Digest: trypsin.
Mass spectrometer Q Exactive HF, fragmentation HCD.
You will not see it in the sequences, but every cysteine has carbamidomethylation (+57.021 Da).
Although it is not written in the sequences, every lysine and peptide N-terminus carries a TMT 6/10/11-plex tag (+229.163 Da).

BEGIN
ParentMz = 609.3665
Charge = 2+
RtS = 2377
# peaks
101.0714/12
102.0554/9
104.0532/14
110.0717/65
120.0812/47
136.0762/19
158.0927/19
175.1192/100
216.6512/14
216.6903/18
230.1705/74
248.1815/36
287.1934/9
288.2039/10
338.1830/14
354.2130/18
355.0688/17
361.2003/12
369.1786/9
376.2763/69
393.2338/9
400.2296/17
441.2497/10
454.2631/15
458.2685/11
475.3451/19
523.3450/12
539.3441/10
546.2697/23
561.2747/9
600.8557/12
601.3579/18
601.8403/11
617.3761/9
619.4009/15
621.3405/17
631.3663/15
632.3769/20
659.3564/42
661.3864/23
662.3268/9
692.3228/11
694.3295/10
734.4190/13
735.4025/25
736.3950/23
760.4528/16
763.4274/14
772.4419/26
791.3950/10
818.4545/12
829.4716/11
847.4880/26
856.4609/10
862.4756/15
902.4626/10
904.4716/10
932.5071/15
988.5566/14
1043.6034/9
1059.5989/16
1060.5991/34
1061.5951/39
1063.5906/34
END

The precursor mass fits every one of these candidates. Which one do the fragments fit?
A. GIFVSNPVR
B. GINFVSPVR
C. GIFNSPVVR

B
Matching b and y ions: 5 for A, 8 for B and 5 for C.

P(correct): 99%
Peak annotations: y1 (175.1192); y4 (458.2685); y7 (818.4545); b1 (287.1934); b4 (661.3864); b5 (760.4528); b6 (847.4880); b8 (1043.6034); y1-17 (158.0927); y3-17 (354.2130); y4-17 (441.2497); b6-18 (829.4716); parent-17^2 (600.8557); imm. F (120.0812); cleaved tag (230.1705); parent-17^2 iso1 (601.3579)